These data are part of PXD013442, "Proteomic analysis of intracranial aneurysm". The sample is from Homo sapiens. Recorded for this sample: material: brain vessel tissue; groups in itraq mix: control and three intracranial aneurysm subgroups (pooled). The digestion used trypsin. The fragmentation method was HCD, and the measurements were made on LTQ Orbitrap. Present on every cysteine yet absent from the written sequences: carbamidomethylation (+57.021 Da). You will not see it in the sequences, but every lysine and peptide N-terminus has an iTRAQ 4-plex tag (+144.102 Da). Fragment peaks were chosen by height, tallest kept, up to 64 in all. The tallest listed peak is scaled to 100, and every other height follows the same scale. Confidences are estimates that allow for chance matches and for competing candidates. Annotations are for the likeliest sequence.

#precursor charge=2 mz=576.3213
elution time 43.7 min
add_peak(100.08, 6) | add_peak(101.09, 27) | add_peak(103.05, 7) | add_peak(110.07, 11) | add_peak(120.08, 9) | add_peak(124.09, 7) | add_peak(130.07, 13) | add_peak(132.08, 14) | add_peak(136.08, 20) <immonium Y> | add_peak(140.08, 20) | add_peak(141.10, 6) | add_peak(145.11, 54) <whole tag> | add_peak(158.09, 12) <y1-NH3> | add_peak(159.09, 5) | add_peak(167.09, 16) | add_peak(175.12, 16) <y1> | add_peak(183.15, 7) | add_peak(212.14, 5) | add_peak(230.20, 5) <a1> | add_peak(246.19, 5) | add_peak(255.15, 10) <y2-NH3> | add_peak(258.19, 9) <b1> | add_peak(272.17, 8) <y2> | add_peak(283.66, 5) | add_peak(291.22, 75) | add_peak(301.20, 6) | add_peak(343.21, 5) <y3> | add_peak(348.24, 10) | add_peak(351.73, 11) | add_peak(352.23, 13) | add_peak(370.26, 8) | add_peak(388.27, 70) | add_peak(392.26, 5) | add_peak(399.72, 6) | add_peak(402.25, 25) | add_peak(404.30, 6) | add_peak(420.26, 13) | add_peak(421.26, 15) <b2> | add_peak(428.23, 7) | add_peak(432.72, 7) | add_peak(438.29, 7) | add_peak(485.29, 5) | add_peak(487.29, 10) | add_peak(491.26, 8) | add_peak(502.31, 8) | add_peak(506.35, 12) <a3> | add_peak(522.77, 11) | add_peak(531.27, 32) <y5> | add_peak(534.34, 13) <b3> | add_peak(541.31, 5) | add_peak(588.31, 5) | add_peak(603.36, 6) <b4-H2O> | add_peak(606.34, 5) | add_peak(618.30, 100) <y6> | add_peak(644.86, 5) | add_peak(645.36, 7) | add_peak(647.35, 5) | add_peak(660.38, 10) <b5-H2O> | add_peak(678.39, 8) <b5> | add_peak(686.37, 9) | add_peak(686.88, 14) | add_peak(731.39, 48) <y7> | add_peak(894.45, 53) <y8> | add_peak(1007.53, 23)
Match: IYISGMAPR
Probability correct: 99%
Modified residues: only the fixed ones | Precursor error: -0.9 ppm | Explained intensity: 44% | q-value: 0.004 | Protein match: Vitronectin (VTN, P04004) | Location: 354-362 | Neutral mass: 1150.628 Da | Residues the ladder does not order: none